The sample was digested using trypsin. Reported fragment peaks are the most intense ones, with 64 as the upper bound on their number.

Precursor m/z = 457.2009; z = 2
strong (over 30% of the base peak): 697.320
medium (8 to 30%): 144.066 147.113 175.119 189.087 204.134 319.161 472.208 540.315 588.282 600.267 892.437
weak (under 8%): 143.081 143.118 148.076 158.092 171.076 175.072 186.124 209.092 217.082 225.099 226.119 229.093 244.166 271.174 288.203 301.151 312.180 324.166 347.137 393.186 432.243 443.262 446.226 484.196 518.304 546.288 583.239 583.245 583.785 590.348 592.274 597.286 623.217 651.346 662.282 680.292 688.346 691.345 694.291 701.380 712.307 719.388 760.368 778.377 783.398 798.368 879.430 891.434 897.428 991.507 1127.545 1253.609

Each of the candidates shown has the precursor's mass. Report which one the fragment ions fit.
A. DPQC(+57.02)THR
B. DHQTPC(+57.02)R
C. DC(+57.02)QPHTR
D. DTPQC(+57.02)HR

Option D.

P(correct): 99%
Assignments: y1-NH3 (158.092), y1 (175.119), a2 (189.087), b2 (217.082), internal-PQ (226.119), y2 (312.180), y3 (472.208), y4-NH3 (583.239), y4 (600.267), y5-NH3 (680.292), y5 (697.320), y6 (798.368)